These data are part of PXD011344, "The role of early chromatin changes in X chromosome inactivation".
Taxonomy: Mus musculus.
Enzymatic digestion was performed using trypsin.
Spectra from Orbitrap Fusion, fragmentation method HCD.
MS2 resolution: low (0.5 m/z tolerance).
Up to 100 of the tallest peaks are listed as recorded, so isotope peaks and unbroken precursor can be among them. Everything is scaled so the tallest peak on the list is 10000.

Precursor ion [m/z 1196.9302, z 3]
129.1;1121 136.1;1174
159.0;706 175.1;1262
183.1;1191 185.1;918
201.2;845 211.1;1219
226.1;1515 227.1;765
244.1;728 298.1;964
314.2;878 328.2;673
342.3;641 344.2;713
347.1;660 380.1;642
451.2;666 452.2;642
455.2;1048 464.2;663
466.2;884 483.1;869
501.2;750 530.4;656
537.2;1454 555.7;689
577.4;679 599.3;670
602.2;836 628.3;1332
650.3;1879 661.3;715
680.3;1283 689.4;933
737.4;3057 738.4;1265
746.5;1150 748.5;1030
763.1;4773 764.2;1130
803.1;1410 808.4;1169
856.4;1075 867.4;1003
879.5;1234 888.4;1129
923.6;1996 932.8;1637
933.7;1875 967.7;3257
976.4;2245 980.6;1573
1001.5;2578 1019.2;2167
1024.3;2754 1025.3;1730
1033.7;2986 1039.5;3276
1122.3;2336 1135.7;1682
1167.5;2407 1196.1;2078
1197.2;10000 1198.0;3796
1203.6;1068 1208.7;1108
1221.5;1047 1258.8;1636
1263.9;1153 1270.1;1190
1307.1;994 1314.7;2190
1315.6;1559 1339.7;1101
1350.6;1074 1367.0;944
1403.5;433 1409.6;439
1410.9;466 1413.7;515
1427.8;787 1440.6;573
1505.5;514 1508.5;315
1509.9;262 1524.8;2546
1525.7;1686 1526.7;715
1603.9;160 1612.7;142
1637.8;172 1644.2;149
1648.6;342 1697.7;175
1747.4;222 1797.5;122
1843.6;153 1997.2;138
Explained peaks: 175.1 y1, 466.2 y3, 537.2 y4, 650.3 y5, 737.4 y6, 923.6 y8, 1167.5 y10, 1314.7 y11, 1427.8 y12, 1524.8 y13, 763.1 y13++, 1637.8 y14, 888.4 b9, 1001.5 b10, 932.8 b18++, 976.4 b19++, 808.4 b23+++, 980.6 b28+++, 1644.2 b31++, 1409.6 y12-H2O, 342.3 b4-H2O, 136.1 imm(Y), 738.4 y6 13C, 1315.6 y11 13C, 1525.7 y13 13C
Suggested sequence: SGSKDGKDLLALDTFSNDSIPLFEDSVSLAYQR
Posterior probability: 99%
Modifications: none | Formula: C157H246N40O56 | Calculated mass: 3587.7631 Da | Bond coverage: 15 of 32 | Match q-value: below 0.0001 | Protein match: Disks large homolog 5 (Dlg5, E9Q9R9) | Protein positions: 1700-1732 | Residues whose order the peaks leave open: S1-L9, A11-D18, E24-D25, S26-V27